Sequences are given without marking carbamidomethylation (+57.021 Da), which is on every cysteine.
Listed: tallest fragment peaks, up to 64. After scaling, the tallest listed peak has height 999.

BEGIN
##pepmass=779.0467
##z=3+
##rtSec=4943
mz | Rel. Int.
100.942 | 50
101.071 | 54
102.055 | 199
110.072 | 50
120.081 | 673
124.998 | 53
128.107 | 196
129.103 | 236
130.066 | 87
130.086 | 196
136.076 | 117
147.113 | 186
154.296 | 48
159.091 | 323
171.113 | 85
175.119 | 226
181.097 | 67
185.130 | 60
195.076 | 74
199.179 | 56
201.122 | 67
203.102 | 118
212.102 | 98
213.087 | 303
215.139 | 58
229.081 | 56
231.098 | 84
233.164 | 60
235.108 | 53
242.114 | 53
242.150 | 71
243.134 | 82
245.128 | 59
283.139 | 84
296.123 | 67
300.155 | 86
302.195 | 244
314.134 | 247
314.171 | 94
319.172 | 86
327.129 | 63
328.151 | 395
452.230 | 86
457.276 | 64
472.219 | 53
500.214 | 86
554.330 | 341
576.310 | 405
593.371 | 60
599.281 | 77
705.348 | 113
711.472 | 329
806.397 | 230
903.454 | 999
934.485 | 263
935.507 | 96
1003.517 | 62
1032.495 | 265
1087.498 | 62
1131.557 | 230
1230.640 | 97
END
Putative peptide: AAFSAGTPTDWVVEPTEGSLSGR - strong, 90%
Molecular formula: C102H155N27O36; Theoretical neutral mass: 2334.1128 Da; Backbone bonds with an ion: 9 of 22; Species: Phaeodactylum tricornutum; Measured neutral mass: 2334.118 Da
Labelled peaks:
imm(E) 102.055
imm(F) 120.081
imm(W) 159.091
y1+ 175.119
internal SL 201.122
internal TE-CO 203.102
internal TE-H2O 213.087
internal TE 231.098
internal FS 235.108
internal PTD-H2O 296.123
internal TPT 300.155
internal PTD 314.134
y3+ 319.172
internal EPT 328.151
y9++ 452.230
internal PTDW 500.214
y6+ 576.310
internal PTDWV 599.281
y7+ 705.348
y8+ 806.397
y9+ 903.454
y10+ 1032.495
y11+ 1131.557
y12+ 1230.640

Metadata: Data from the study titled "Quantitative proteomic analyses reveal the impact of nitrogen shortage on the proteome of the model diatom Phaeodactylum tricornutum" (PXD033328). Source organism: Phaeodactylum tricornutum. Proteolysis: trypsin. Acquisition: HCD on Q Exactive HF.